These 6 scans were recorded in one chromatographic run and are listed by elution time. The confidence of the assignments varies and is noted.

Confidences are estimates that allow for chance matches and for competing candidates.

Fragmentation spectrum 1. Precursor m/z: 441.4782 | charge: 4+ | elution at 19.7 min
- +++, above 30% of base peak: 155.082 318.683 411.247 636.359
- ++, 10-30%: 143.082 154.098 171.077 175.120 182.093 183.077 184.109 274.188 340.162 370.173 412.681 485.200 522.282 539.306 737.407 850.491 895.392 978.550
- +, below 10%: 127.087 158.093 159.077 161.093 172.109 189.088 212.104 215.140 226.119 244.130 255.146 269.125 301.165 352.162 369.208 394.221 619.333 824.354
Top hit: QAST[Dehydrated]DAGTAGALTPQHVR
Confidence: 30%
Next best: QAS[Dehydrated]TDAGTAGALTPQHVR, probability 25%; QASTDAGT[Dehydrated]AGALTPQHVR, probability 20%; QASTD[Dehydrated]AGTAGALTPQHVR, probability 15%
Fragment annotation (best match): 175.120 = y1, 274.188 = y2, 411.247 = y3, 539.306 = y4, 636.359 = y5, 318.683 = y5++, 737.407 = y6, 369.208 = y6++, 850.491 = y7, 978.550 = y9, 370.173 = b4, 485.200 = b5, 158.093 = y1-NH3, 394.221 = y3-NH3, 522.282 = y4-NH3, 619.333 = y5-NH3, 182.093 = b2-H2O, 183.077 = b2-NH3, 269.125 = b3-H2O, 352.162 = b4-H2O, 824.354 = b10-H2O, 895.392 = b11-H2O, 172.109 = a2, 143.082 = ST[Dehydrated]-CO internal, 159.077 = AS internal, 171.077 = ST[Dehydrated] internal, 215.140 = LT internal, 226.119 = PQ internal

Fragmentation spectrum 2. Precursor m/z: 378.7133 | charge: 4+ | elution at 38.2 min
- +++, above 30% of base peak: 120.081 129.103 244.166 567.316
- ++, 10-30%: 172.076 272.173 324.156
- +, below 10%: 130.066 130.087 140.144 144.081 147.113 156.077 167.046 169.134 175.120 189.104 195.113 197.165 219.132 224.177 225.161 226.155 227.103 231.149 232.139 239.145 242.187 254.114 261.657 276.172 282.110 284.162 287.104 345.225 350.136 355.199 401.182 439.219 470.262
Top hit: KLPD[Dehydrated]SFFKPPEPK
Confidence: 20%
Next best: KLPDS[Dehydrated]FFKPPEPK, probability 15%; anything else, probability 65%
Fragment annotation (best match): 147.113 = y1, 244.166 = y2, 470.262 = y4, 567.316 = y5, 284.162 = y5++, 242.187 = b2, 129.103 = y1-H2O, 130.087 = y1-NH3, 226.155 = y2-H2O, 355.199 = y3-H2O, 224.177 = b2-H2O, 225.161 = b2-NH3, 282.110 = PD[Dehydrated]S internal, 324.156 = PPE internal, 120.081 = immonium F

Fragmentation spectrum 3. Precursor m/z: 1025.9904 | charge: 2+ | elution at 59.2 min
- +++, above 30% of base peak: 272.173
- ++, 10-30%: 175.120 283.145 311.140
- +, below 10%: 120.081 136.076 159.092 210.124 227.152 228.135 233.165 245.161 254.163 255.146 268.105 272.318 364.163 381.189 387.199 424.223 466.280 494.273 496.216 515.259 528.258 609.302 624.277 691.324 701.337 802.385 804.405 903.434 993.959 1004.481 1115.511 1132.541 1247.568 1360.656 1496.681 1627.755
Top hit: YFLNH[Oxidation]IDQTTTWQDPR
Confidence: 75%
Next best: anything else, probability 25%
Fragment annotation: 175.120 = y1, 272.173 = y2, 387.199 = y3, 515.259 = y4, 701.337 = y5, 802.385 = y6, 903.434 = y7, 1004.481 = y8, 1132.541 = y9, 1247.568 = y10, 1360.656 = y11, 1627.755 = y13, 311.140 = b2, 424.223 = b3, 691.324 = b5, 804.405 = b6, 254.163 = y2-H2O, 255.146 = y2-NH3, 1115.511 = y9-NH3, 1496.681 = y12-NH3, 283.145 = a2, 228.135 = LN internal, 268.105 = NH[Oxidation] internal, 381.189 = LNH[Oxidation] internal, 494.273 = LNH[Oxidation]I internal, 496.216 = NH[Oxidation]ID internal, 528.258 = FLNH[Oxidation] internal, 120.081 = immonium F, 136.076 = immonium Y, 159.092 = immonium W

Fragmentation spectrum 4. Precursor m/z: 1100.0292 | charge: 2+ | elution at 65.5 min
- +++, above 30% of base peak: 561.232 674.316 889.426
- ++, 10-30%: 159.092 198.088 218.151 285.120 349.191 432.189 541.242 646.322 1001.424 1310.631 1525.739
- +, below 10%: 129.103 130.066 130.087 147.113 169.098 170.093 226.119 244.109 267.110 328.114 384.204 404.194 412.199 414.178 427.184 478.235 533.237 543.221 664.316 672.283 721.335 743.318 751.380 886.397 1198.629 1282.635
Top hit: QS[Dehydrated]SFEIPDDVPLPAGWEMAK
Confidence: 40%
Next best: QSS[Dehydrated]FEIPDDVPLPAGWEMAK, probability 40%; anything else, probability 20%
Fragment annotation (best match): 147.113 = y1, 218.151 = y2, 349.191 = y3, 478.235 = y4, 664.316 = y5, 721.335 = y6, 889.426 = y8, 1198.629 = y11, 1525.739 = y14, 198.088 = b2, 285.120 = b3, 432.189 = b4, 561.232 = b5, 674.316 = b6, 886.397 = b8, 1001.424 = b9, 1310.631 = b12, 129.103 = y1-H2O, 130.087 = y1-NH3, 267.110 = b3-H2O, 414.178 = b4-H2O, 543.221 = b5-H2O, 170.093 = a2, 404.194 = a4, 533.237 = a5, 646.322 = a6, 1282.635 = a12, 169.098 = PA internal, 226.119 = PAG internal, 244.109 = GW internal, 328.114 = PDD internal, 412.199 = PAGW internal, 427.184 = PDDV internal, 541.242 = PAGWE internal, 672.283 = PAGWEM internal, 159.092 = immonium W

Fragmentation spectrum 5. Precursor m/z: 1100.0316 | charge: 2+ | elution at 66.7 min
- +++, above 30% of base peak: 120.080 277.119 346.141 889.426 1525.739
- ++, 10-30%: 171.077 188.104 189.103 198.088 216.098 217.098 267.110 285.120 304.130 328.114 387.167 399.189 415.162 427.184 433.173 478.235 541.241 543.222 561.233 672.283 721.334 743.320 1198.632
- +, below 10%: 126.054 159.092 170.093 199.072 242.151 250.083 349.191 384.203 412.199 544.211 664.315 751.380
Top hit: QSS[Dehydrated]FEIPDDVPLPAGWEMAK
Confidence: 85%
Next best: anything else, probability 15%
Monoisotopic mass: 2198.0354 Da
Fragment annotation: 349.191 = y3, 478.235 = y4, 664.315 = y5, 721.334 = y6, 889.426 = y8, 1198.632 = y11, 1525.739 = y14, 216.098 = b2, 285.120 = b3, 561.233 = b5, 198.088 = b2-H2O, 199.072 = b2-NH3, 267.110 = b3-H2O, 415.162 = b4-NH3, 543.222 = b5-H2O, 188.104 = a2, 189.103 = S[Dehydrated]F-CO internal, 217.098 = S[Dehydrated]F internal, 277.119 = FE internal, 304.130 = SS[Dehydrated]F internal, 328.114 = PDD internal, 346.141 = S[Dehydrated]FE internal, 412.199 = PAGW internal, 427.184 = PDDV internal, 433.173 = SS[Dehydrated]FE internal, 541.241 = PAGWE internal, 672.283 = PAGWEM internal, 120.080 = immonium F, 159.092 = immonium W

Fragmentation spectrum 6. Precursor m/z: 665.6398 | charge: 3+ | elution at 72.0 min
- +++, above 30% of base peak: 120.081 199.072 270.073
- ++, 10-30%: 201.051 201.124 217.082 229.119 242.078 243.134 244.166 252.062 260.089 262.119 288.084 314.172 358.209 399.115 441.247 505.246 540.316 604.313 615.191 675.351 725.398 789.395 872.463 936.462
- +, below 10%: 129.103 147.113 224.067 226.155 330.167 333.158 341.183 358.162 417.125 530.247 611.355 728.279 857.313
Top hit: [Formyl]-GDSETDLEALFNAVM[Oxidation]NPK
Confidence: 85%
Next best: anything else, probability 15%
Monoisotopic mass: 1993.8939 Da
Fragment annotation: 147.113 = y1, 244.166 = y2, 358.209 = y3, 505.246 = y4, 604.313 = y5, 675.351 = y6, 789.395 = y7, 936.462 = y8, 201.051 = b2, 288.084 = b3, 417.125 = b4, 129.103 = y1-H2O, 226.155 = y2-H2O, 341.183 = y3-NH3, 441.247 = y4-CH4SO, 540.316 = y5-CH4SO, 611.355 = y6-CH4SO, 725.398 = y7-CH4SO, 872.463 = y8-CH4SO, 270.073 = b3-H2O, 399.115 = b4-H2O, 615.191 = b6-H2O, 728.279 = b7-H2O, 857.313 = b8-H2O, 260.089 = a3, 199.072 = SE-H2O internal, 201.124 = DL-CO internal, 217.082 = SE internal, 229.119 = DL internal, 243.134 = LE internal, 262.119 = FN internal, 314.172 = LEA internal, 330.167 = TDL internal, 333.158 = FNA internal, 358.162 = DLE internal, 120.081 = immonium F

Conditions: The sample under study is from Homo sapiens. Experimental condition: strain: HEK293T; material: cells; genotype: Flag-YAP with HA-TAK1 kinase-dead overexpression; extract: anti-Flag immunoprecipitate (YAP). Proteins were subjected to digestion with trypsin. Recorded with HCD fragmentation (instrument: LTQ Orbitrap Elite).